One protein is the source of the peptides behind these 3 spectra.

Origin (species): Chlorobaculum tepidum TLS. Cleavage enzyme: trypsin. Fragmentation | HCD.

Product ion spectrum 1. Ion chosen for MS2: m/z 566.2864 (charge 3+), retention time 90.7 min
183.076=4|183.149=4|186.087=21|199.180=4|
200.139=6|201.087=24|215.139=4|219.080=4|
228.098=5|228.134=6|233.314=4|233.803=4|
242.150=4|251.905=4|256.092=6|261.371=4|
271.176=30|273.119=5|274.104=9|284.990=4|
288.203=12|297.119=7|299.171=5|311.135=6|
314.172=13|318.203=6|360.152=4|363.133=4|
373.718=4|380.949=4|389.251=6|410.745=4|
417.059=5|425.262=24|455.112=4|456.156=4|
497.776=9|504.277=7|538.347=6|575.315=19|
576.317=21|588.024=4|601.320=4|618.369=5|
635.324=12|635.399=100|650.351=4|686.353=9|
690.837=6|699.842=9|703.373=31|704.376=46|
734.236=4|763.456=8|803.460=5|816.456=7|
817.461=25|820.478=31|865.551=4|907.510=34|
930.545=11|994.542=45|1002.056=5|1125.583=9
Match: AGGIEGSMSSGQPIHIR
Reliability: 99%
Alternatives: -
Matched peaks:
m/z 635.40: y5
m/z 994.54: y9
m/z 907.51: y8
m/z 820.48: y7
m/z 271.18: y2-NH3
m/z 425.26: y3
m/z 186.09: b3
m/z 288.20: y2
m/z 635.32: y12^2
m/z 274.10: internal EGS
m/z 699.84: y13^2
m/z 497.78: y9^2
m/z 1125.58: y10
m/z 763.46: y6
m/z 538.35: y4
m/z 690.84: y13-H2O^2
m/z 228.13: internal GGI
m/z 256.09: internal EGS-H2O
m/z 318.20: y5^2
m/z 299.17: b4
m/z 273.12: internal SGQ
m/z 618.37: y5-NH3
m/z 363.13: internal GSMS
m/z 373.72: y6-NH3^2
m/z 410.75: y7^2
m/z 360.15: internal SSGQ
m/z 219.08: internal SM
Another precursor seems to contribute: EALIQADITR/2 at m/z 565.31, with b2 201.09, b3 314.17, y3 389.25, y4 504.28, y5 575.32, y6 703.37, y7 816.46

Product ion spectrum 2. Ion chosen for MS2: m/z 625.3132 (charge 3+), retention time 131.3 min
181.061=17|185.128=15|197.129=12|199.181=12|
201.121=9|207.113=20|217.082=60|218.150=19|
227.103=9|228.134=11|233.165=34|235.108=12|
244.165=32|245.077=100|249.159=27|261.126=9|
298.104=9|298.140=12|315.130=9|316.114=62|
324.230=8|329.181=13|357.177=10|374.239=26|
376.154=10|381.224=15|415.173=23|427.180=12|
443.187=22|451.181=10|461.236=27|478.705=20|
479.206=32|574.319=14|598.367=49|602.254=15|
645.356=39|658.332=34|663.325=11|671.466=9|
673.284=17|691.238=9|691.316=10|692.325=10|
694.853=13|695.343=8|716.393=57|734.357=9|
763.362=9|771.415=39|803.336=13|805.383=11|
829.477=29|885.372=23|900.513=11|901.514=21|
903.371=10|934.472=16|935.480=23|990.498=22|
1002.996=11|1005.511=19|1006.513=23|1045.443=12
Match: M(+15.99)LDPEAETAAIAAIDQAK
Reliability: 99%
Alternatives: -
Matched peaks:
m/z 716.39: y7
m/z 645.36: y6
m/z 829.48: y8
m/z 461.24: y4
m/z 885.37: b8-H2O
m/z 218.15: y2
m/z 673.28: b6
m/z 602.25: b5
m/z 574.32: y5
m/z 329.18: y3-NH3
m/z 1045.44: b10
m/z 298.14: internal PEA
m/z 197.13: b2-CH4SO
m/z 427.18: internal PEAE
m/z 900.51: y9
m/z 376.15: b3
m/z 357.18: internal IDQ
m/z 903.37: b8
m/z 201.12: y2-NH3
m/z 315.13: internal DQA
m/z 261.13: b2

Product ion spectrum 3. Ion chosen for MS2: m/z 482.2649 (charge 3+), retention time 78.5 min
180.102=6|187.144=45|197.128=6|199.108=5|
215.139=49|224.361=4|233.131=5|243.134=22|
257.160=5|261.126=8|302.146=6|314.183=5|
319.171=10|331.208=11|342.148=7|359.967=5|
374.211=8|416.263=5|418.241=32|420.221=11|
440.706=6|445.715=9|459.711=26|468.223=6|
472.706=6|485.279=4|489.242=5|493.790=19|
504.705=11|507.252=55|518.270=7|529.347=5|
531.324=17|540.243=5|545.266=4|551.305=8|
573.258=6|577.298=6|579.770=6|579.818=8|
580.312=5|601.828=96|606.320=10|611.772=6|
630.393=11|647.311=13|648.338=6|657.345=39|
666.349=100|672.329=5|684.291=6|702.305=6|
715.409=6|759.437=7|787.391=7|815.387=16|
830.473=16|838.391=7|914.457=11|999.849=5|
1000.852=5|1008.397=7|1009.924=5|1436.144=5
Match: IETDRAEVLSGVR
Reliability: 99%
Alternatives: -
Matched peaks:
m/z 666.35: y12^2
m/z 601.83: y11^2
m/z 215.14: a2
m/z 657.35: y12-H2O^2
m/z 418.24: y4
m/z 243.13: b2
m/z 493.79: y9^2
m/z 531.32: y5
m/z 815.39: b7
m/z 830.47: y8
m/z 331.21: y3
m/z 914.46: b8
m/z 630.39: y6
m/z 551.31: y10^2
m/z 787.39: a7
m/z 759.44: y7
m/z 577.30: b11-H2O^2
m/z 257.16: y2-NH3
m/z 314.18: y3-NH3
m/z 485.28: y9-NH3^2
Another precursor seems to contribute: TLLM(+15.99)M(+15.99)PHHDNVVSTSGR/4 at m/z 482.48, with y3 319.17, y4 420.22, y5 507.25, y6 606.32

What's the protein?
Chorismate synthase (aroC, Q8KCI9).

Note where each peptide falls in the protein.
IETDRAEVLSGVR (52-64), MLDPEAETAAIAAIDQAK (197-214), AGGIEGSMSSGQPIHIR (297-313).

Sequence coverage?
Coverage = 48/397 residues = 12%.